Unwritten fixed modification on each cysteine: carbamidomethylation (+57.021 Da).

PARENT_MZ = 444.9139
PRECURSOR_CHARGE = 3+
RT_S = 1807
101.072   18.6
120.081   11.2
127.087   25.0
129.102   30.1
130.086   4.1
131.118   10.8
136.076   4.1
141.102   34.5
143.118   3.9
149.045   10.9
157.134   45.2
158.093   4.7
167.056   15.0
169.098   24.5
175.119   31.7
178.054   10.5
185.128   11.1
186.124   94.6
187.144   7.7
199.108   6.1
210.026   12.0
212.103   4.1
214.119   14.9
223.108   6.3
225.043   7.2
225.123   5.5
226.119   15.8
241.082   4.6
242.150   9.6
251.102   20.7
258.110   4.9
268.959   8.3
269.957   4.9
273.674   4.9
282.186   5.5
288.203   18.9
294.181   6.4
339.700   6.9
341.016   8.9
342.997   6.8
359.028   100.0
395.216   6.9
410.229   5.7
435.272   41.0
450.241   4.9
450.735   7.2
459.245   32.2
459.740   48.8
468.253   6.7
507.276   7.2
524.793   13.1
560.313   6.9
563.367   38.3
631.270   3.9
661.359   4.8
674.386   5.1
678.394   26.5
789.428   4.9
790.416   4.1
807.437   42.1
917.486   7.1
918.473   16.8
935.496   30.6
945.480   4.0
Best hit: NVALQEDKFLR (prob. 99%)
PTMs: none
Formula: C59H97N17O18
Monoisotopic mass: 1331.7197 Da
Intensity explained: 58%
Bonds covered: 9 of 10
From protein: Dynein axonemal heavy chain 10 (DNAH10, Q8IVF4)
Location: 693-703
Residues the ladder does not order: N1-V2
Marked peaks: {"imm(Q)": 101.072, "imm(F)": 120.081, "internal-AL-CO": 157.134, "y1-NH3": 158.093, "y1": 175.119, "internal-AL": 185.128, "a2": 186.124, "b2": 214.119, "internal-LQ": 242.150, "internal-QE": 258.110, "y4-NH3^2": 273.674, "y4^2": 282.186, "y2": 288.203, "y5^2": 339.700, "y6-H2O^2": 395.216, "y3": 435.272, "y7-H2O^2": 459.245, "y7-NH3^2": 459.740, "y7^2": 468.253, "y8^2": 524.793, "y9^2": 560.313, "y4": 563.367, "y5": 678.394, "y6-H2O": 789.428, "y6-NH3": 790.416, "y6": 807.437, "y7-H2O": 917.486, "y7-NH3": 918.473, "y7": 935.496}

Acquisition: In terms of species, the sample is from Homo sapiens. The protein sample was treated with trypsin for digestion. How were the ions fragmented? By HCD.